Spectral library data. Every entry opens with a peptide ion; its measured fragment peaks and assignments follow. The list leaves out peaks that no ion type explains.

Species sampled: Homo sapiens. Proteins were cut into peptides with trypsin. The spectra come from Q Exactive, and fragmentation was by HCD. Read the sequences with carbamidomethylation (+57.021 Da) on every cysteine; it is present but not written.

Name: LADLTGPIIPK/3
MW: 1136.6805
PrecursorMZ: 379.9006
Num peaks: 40
127.0863 7 internal GP-28
129.1019 14 y1-18
130.0860 5 y1-17
141.0654 2 internal TG-18
147.1125 18 y1
155.0808 8 internal GP
157.1332 12 a2
159.0757 2 internal TG
183.1488 21 internal PI-28
185.1282 13 b2
187.0713 2 internal AD
197.1276 2 internal LT-18
201.1230 17 internal DL-28
211.1436 16 internal PI
215.1381 5 internal LT
226.1545 15 y2-18
227.1387 1 y2-17
227.1750 2 internal II
229.1173 5 internal DL
244.1652 100 y2
268.1650 10 internal GPI
272.1596 3 a3
284.1962 26 y5^2
300.1547 38 b3
312.1542 7 internal DLT-18
324.2264 5 internal PII
330.1656 2 internal DLT
357.2489 19 y3
369.2118 3 internal LTGP
385.2428 6 a4
387.1861 1 internal DLTG
401.2022 1 internal ADLT
413.2383 1 b4
470.3330 10 y4
496.2739 2 b5-18
553.2985 2 b6-18
567.3846 10 y5
571.3050 5 b6
624.4050 6 y6
725.4515 8 y7
ID confidence: high, 99%

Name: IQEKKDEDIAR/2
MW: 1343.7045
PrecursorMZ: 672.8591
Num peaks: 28
175.1188 23 y1
225.1231 17 b2-17
240.1340 33 internal EK-18
242.1495 55 b2
246.1555 5 y2
258.1092 8 internal QE
258.1440 9 internal EK
359.2395 43 y3
371.1917 20 b3
456.2556 8 y4-18
474.2665 13 y4
487.7664 24 y8^2
543.2822 31 y9-18^2
552.2869 22 y9^2
603.3084 30 y5
607.3104 41 y10-18^2
607.8044 55 y10-17^2
616.3174 33 y10^2
627.3804 5 b5
663.8536 13 precursor-18^2
718.3345 61 y6
846.4290 90 y7
871.4479 4 b7
974.5243 60 y8
986.4786 17 b8
1085.5564 13 y9-18
1103.5668 100 y9
1170.5950 5 b10
ID confidence: high, 99%

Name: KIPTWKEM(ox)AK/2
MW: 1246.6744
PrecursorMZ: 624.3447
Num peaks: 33
101.1074 3 a1
129.1020 100 y1-18
130.0857 4 y1-17
147.1125 5 y1
159.0913 1 imm(W)
171.1125 5 internal PT-28
199.1075 7 internal PT
218.1496 2 y2
224.1752 5 b2-18
225.1593 1 b2-17
242.1858 10 b2
365.1833 1 y3
404.7034 1 y6^2
430.2286 1 y4-64
455.2270 4 y7^2
471.7548 14 y8-64^2
494.2296 5 y4
494.7494 6 y8-18^2
503.7536 66 y8^2
513.2796 3 internal PTWK
560.2932 4 y9^2
592.3436 1 precursor-64^2
622.3209 7 y5
642.3222 3 internal PTWKE
744.4037 5 y6-64
789.3533 3 internal PTWKEM(ox)
808.3999 14 y6
845.4476 4 y7-64
909.4432 9 y7
942.5009 36 y8-64
988.4870 4 y8-18
1006.5013 52 y8
1119.5768 1 y9
ID confidence: high, 99%

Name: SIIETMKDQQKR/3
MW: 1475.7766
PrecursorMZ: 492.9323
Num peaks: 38
102.0551 1 imm(E)
104.0529 2 imm(M)
173.1281 100 a2
175.1187 14 y1
201.1230 21 b2
203.1021 2 internal ET-28
205.1003 4 internal TM-28
213.0867 2 internal ET-18
215.1387 12 internal IE-28
231.0974 2 internal ET
233.0949 1 internal TM
243.1335 14 internal IE
260.1427 3 internal MK
303.2134 3 y2
314.2061 2 b3
326.1702 3 internal IET-18
344.1810 7 internal IET
393.2165 1 b7-18^2
401.7293 10 y6^2
431.2714 3 y3
467.2494 11 y7^2
476.2174 1 internal TMKD
508.7675 3 y8-18^2
517.7729 35 y8^2
542.3009 2 y4-17
559.3299 16 y4
573.2886 24 y9-18^2
582.2938 33 y9^2
629.8298 7 y10-18^2
638.8355 48 y10^2
657.3309 2 b6-18
674.3558 30 y5
785.4244 1 b7-18
802.4503 24 y6
933.4910 11 y7
1017.5139 1 y8-17
1034.5377 17 y8
1163.5811 3 y9
ID confidence: high, 99%

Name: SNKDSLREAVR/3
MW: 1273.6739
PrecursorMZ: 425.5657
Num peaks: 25
102.0552 9 imm(E)
112.0870 5 imm(R-17)
158.0923 7 y1-17
173.0918 5 internal EA-28
174.0870 4 a2
175.1188 45 y1
185.0555 9 b2-17
201.0865 4 internal EA
201.1228 5 internal SL
202.0818 9 b2
345.2238 9 y3
396.5545 8 y10^3
415.7452 88 y7^2
419.8883 26 precursor-17^3
464.2530 4 y8-18^2
464.7448 6 y8-17^2
473.2583 100 y8^2
528.2999 4 y9-18^2
528.7947 13 y9-17^2
537.3055 90 y9^2
585.8141 16 y10-17^2
594.3269 19 y10^2
613.3409 9 y5-17
813.4550 5 y7-17
928.4782 5 y8-17
ID confidence: high, 99%